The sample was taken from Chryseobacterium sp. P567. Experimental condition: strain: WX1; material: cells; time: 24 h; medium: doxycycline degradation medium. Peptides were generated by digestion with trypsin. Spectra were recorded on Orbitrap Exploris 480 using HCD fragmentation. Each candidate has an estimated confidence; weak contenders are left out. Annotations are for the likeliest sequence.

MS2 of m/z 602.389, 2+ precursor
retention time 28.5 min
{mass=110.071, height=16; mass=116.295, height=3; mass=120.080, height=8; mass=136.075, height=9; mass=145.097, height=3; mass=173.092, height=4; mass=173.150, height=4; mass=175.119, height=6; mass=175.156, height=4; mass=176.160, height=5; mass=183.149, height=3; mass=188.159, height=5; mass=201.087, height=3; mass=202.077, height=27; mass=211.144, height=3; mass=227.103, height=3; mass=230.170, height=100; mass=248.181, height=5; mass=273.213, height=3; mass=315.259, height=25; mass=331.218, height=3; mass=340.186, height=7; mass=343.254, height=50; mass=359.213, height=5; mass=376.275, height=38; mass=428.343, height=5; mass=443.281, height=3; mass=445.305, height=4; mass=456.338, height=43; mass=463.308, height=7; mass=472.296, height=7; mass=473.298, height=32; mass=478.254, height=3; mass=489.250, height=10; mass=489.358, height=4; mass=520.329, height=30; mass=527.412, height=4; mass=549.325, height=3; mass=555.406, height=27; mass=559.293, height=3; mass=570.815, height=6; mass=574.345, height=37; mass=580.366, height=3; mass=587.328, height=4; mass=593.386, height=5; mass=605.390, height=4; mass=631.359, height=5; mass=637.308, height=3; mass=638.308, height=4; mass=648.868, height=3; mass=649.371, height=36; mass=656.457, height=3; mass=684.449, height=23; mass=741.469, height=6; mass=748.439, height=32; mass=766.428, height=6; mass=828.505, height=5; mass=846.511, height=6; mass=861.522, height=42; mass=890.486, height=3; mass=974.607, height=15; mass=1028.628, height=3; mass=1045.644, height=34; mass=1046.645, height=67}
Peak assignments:
y1 +K[TMT6plex] 376.275
y2 +S 463.308
y3 +G 520.329
y4 +E 649.371
y5 +V 748.439
y6 +L 861.522
b1 +[TMT6plex]-L 343.254
b2 +L 456.338
b3 +V 555.406
b4 +E 684.449
b5 +G 741.469
b6 +S 828.505
y4-H2O 631.359
a1 315.259
a2 428.343
a3 527.412
a4 656.457
parent-H2O 2+ 593.386
tag ion 230.170
Ranking: {"[TMT6plex]-LLVEGSK[TMT6plex]": 0.50, "[TMT6plex]-LIVEGSK[TMT6plex]": 0.50}
Neutral mass: 1202.763 Da